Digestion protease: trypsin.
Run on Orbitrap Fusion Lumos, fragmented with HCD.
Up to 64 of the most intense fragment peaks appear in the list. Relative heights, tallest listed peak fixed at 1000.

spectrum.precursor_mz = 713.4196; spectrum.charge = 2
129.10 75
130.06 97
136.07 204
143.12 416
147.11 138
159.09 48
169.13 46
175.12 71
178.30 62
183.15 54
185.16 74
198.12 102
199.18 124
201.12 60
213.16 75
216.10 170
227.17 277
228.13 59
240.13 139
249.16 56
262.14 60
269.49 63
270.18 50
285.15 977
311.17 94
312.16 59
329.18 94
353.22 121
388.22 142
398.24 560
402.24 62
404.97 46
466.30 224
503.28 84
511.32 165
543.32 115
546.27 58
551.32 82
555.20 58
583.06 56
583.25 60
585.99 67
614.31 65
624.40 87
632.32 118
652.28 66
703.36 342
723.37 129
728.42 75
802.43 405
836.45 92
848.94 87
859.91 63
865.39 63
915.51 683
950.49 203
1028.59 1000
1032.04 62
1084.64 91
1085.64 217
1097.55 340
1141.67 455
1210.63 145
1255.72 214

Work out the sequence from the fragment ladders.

The precursor has m/z 713.4196 and charge 2+, which gives a neutral mass of 1424.825 Da.

The y ions, taken from the C-terminus, build up from water plus a proton (19.018):
y1 147.11: +128.09 = K
y2 262.14: +115.03 = D
y? 503.28: +241.14 = a gap that fits L/I + Q (order open)
y? 632.32: +129.04 = E
y? 703.36: +71.04 = A
y? 802.43: +99.07 = V
y? 915.51: +113.08 = L/I
y? 1028.59: +113.08 = L/I
y? 1141.67: +113.08 = L/I
y? 1255.72: +114.05 = N
MH+ - last y ion: 170.11 = L/I with the terminal +57.02

The b ladder begins at 1.007 (a proton) and is read from the N-terminus:
b2 285.15: +284.14 = a gap that fits F + H, or Q + R (order open)
b3 398.24: +113.09 = L/I
b4 511.32: +113.08 = L/I
b5 624.40: +113.08 = L/I

These singly charged ions give only part of the sequence: [Carbamidomethyl]-LNLLLVAE<241.14>DK. Any L could be I.

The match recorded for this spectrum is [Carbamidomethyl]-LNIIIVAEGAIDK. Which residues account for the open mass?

Gap 241.14 -> GAI (241.143)
Its calculated mass is 1424.824 Da, and the precursor gives 1424.825.

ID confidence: highly likely, 85%
Labelled peaks:
* 1028.59 = y10
* 285.15 = b2
* 915.51 = y9
* 398.24 = b3
* 1141.67 = y11
* 143.12 = a1
* 802.43 = y8
* 703.36 = y7
* 227.17 = internal-II
* 1255.72 = y12
* 511.32 = b4
* 147.11 = y1
* 199.18 = internal-II-CO
* 632.32 = y6
* 624.40 = b5
* 503.28 = y5
* 129.10 = y1-H2O
* 213.16 = internal-IV
* 185.16 = internal-IV-CO
* 614.31 = y6-H2O
* 262.14 = y2
* 228.13 = internal-NI